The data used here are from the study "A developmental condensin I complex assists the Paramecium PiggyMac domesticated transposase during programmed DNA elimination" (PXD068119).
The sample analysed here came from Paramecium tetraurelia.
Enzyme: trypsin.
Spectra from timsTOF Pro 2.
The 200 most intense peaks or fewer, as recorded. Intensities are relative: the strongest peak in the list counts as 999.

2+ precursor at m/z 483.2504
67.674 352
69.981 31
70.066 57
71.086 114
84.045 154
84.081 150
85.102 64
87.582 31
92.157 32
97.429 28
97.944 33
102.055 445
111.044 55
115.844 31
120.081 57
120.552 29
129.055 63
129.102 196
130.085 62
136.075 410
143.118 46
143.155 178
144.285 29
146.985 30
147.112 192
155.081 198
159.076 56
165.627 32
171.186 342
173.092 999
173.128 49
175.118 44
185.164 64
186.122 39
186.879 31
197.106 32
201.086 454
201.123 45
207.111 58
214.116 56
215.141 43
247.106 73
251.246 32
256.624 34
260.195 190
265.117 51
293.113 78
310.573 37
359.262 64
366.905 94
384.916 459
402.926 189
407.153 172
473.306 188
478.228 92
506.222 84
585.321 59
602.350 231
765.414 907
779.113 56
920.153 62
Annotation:
y1 +K 147.112
y2 +L 260.195
y3 +V 359.262
y4 +N 473.306
y5 +E 602.350
y6 +Y 765.414
b2 +AE 201.086
y1-18 129.102
y1-17 130.085
y5-17 585.321
a2 173.092
int. NV-28 186.122
int. NV 214.116
int. EY-28 265.117
int. EY 293.113
int. YEN 407.153
int. YENV 506.222
immonium E-18 84.045
immonium K-17 84.081
immonium E 102.055
immonium Y 136.075
Likeliest peptide: AEYENVLK
Probability: 99%
Other candidates: nothing close
Modified residues: none | Chemical formula: C43H68N10O15 | Error: -0.3 ppm | Share of listed intensity explained: 61% | Bond coverage: 6 of 7 | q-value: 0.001 | Precursor neutral mass: 964.486 Da